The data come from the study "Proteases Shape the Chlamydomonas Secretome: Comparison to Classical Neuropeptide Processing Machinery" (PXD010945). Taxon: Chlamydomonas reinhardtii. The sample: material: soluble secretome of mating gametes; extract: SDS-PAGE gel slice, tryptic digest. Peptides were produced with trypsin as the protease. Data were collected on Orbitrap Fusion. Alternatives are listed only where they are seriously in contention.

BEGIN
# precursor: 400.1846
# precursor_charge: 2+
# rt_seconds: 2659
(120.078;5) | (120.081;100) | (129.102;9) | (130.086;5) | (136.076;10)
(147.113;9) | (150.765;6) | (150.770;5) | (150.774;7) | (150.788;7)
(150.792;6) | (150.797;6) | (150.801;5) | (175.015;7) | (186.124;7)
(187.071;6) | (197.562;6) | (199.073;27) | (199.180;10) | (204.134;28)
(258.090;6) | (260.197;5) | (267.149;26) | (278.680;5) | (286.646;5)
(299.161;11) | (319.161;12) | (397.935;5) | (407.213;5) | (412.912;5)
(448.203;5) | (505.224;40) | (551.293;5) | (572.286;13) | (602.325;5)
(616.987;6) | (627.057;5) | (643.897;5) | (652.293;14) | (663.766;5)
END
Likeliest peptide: FFGEDGK - 0.99
Chemical formula: C37H50N8O12
Error: -0.2 ppm
Explained intensity: 57%
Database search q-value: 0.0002
Protein: Uncharacterized protein (CHLRE_07g335700v5, A0A2K3DK90)
Residues: 120-126
Organism: Chlamydomonas reinhardtii
Measured neutral mass: 798.355 Da
Order taken from the database: none
Fragment assignments: 120.08 (immonium F), 505.22 (y5), 204.13 (y2), 267.15 (a2), 652.29 (y6), 319.16 (y3), 129.10 (y1-H2O), 147.11 (y1), 186.12 (y2-H2O), 187.07 (GE internal), 130.09 (y1-NH3), 448.20 (y4)